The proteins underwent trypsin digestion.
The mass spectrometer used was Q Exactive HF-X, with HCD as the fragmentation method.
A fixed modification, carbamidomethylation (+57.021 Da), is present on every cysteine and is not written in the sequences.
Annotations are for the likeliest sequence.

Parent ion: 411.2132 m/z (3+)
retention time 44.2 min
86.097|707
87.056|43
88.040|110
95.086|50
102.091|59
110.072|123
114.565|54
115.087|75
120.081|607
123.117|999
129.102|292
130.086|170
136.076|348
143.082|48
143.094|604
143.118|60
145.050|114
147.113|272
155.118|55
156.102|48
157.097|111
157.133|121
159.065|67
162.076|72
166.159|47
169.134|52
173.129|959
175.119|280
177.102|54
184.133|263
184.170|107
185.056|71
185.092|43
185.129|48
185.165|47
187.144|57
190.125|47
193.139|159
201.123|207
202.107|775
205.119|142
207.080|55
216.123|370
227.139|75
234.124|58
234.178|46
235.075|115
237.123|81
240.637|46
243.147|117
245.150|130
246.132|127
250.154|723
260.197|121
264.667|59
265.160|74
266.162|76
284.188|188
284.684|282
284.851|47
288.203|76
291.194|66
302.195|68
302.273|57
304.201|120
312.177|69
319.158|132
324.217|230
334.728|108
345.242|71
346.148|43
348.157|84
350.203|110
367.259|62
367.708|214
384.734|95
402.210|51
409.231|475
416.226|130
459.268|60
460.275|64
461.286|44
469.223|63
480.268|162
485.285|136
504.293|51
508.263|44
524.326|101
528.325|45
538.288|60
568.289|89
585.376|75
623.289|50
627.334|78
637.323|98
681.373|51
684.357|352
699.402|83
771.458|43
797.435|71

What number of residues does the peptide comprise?
11 amino acid residues.

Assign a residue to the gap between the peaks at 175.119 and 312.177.
Gap 137.058: histidine (H), residue mass 137.059.

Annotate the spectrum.
- 175.119: y1
- 312.177: y2
- 409.231: y3
- 205.119: y3^2
- 480.268: y4
- 240.637: y4^2
- 627.334: y5
- 684.357: y6
- 797.435: y7
- 201.123: b2
- 348.157: b3
- 173.129: a2
- 86.097: imm L/I
- 110.072: imm H
- 120.081: imm F

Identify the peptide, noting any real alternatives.
SLM[+15.9949]SLGFAPHR - 99%